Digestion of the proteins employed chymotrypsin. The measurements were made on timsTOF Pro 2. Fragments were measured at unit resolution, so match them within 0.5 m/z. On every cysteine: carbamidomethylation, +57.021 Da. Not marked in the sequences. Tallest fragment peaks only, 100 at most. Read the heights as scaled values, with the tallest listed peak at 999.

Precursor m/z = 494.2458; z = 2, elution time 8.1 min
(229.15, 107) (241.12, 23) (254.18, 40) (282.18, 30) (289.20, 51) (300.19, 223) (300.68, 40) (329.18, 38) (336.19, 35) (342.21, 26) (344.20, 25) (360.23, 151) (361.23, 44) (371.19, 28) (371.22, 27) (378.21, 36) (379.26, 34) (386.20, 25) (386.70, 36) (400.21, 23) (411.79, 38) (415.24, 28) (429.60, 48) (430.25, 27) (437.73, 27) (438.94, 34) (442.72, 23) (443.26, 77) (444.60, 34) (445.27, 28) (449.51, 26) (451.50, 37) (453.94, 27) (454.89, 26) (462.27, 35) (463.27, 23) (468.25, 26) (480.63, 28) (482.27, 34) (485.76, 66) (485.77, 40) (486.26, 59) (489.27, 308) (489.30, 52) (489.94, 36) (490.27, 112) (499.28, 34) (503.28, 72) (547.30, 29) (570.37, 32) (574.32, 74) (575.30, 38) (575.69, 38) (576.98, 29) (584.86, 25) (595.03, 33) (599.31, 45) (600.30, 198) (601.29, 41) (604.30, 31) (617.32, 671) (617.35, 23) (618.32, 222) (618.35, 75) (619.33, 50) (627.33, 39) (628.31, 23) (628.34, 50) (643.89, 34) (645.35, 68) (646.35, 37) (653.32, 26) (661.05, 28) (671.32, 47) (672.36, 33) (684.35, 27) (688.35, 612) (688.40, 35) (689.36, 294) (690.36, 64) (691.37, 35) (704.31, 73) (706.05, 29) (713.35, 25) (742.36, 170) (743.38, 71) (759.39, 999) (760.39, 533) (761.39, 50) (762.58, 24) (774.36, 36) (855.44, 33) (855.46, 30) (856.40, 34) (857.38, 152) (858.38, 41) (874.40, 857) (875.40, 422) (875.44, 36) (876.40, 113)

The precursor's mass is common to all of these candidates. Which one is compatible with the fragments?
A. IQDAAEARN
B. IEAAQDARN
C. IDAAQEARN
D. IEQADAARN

Option C: IDAAQEARN. Matched b and y ions per candidate: 8 for A, 6 for B, 15 for C and 9 for D.

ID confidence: 99%
Fragment matches:
- 759.39: y7
- 874.40: y8
- 617.32: y5
- 688.35: y6
- 760.39: y7 13C
- 875.40: y8 13C
- 489.27: y4
- 300.19: b3
- 600.30: y5-NH3 or a6
- 742.36: y7-NH3
- 857.38: y8-NH3
- 360.23: y3
- 229.15: b2
- 743.38: y7-NH3 13C
- 289.20: y2
- 628.34: b6
- 599.31: y5-H2O
- 361.23: y3 13C
- 858.38: y8-NH3 13C
- 482.27: b5-NH3
- 856.40: y8-H2O
- 499.28: b5
- 855.44: b8
- 282.18: b3-H2O
- 371.19: b4
- 342.21: y3-H2O